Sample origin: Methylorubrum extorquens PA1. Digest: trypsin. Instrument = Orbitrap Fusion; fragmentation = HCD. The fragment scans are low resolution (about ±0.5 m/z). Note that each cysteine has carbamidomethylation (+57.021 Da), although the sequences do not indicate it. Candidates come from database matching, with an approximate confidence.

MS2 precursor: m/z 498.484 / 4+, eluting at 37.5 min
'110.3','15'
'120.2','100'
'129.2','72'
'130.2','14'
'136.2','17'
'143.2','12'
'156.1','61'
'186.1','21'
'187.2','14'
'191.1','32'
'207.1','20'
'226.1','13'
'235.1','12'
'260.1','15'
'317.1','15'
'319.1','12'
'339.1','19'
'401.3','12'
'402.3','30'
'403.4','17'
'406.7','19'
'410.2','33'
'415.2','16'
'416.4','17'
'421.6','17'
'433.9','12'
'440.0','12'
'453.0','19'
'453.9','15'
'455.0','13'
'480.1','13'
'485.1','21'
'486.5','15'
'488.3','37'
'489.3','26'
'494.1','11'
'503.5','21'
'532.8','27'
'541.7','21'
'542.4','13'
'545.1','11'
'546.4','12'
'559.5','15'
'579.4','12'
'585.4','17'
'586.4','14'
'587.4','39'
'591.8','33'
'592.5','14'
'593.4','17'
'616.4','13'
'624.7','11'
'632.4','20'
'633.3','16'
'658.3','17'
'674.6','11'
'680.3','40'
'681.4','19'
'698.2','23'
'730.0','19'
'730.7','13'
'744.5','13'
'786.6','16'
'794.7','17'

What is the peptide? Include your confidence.
FAGKVEPHESFESMMKH (secure, 99%)

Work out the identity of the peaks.
y1 (156.1), y3 (415.2), y4 (546.4), y13^2 (794.7), y15^3 (591.8), b5 (503.5), b6 (632.4), b8^2 (433.9), a2 (191.1), y11^2 or b12^2 (680.3), H immonium (110.3), F immonium (120.2)

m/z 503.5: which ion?
Assignment for m/z 503.5: b5, i.e. the first 5 residues (FAGKV), charge 1+.